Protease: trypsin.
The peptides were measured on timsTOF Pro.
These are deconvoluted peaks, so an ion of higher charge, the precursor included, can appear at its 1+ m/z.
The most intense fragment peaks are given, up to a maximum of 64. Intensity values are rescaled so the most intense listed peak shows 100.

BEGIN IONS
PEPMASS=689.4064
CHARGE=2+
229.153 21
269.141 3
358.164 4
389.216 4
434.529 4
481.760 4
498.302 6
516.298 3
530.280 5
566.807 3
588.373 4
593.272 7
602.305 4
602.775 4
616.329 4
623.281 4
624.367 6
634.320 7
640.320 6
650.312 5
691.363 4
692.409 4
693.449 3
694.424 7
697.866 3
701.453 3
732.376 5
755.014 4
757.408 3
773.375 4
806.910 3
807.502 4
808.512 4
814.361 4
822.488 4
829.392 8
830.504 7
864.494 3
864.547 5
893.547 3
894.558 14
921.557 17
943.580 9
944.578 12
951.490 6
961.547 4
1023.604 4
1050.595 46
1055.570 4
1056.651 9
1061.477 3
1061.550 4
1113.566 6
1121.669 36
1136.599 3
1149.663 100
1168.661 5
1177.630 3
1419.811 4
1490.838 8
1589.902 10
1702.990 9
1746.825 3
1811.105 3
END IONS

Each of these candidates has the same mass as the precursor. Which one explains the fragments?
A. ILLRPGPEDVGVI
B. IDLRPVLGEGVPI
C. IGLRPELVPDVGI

Result: B, IDLRPVLGEGVPI.

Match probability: 98%
Explained peaks: y2 229.153, b4 498.302, b6 694.424, b7 807.502, b7 isotope 808.512, b10 1050.595, a11 1121.669, b11 1149.663